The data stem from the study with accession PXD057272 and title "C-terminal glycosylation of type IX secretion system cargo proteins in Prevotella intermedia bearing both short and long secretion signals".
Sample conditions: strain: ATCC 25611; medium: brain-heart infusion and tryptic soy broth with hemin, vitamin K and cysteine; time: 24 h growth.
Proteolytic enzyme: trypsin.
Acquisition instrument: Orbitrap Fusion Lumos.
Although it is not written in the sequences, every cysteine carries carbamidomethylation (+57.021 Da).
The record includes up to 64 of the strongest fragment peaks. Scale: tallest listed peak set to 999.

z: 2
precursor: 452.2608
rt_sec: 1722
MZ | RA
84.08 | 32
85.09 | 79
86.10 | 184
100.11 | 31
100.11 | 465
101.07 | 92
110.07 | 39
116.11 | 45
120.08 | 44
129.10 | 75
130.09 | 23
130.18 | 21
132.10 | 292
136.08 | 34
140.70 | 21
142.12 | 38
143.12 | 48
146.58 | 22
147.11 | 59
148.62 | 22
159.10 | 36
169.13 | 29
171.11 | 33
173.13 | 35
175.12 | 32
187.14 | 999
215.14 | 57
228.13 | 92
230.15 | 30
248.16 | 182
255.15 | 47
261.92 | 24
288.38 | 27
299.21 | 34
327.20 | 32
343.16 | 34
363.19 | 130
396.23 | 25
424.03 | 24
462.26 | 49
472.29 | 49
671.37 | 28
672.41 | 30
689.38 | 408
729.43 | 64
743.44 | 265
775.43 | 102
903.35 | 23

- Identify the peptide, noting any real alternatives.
  TIGGLVDTK
Confidence: 99%

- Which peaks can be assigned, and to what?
  immonium K-17 at 84.08 | immonium L/I at 86.10 | y(1)-18 at 129.10 | y(1)-17 at 130.09 | internal IG-28 at 143.12 | y(1) at 147.11 | internal IG at 171.11 | a(2) at 187.14 | b(2) at 215.14 | internal IGG at 228.13 | y(2)-18 at 230.15 | y(2) at 248.16 | internal GGLV at 327.20 | y(3) at 363.19 | y(4) at 462.26 | y(7)-18 at 671.37 | y(7) at 689.38

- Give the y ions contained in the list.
  y1, y2, y3, y4 and y7.

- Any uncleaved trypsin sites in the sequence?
  The peptide contains none.

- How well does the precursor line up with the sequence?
  The calculated m/z comes out at 452.2609, for an error of -0.3 ppm.

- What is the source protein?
  Glycosyl transferase (CUB97_02280, A0A2M8M7L8), residues 229 to 237; it is shared, with other genes numbering 11.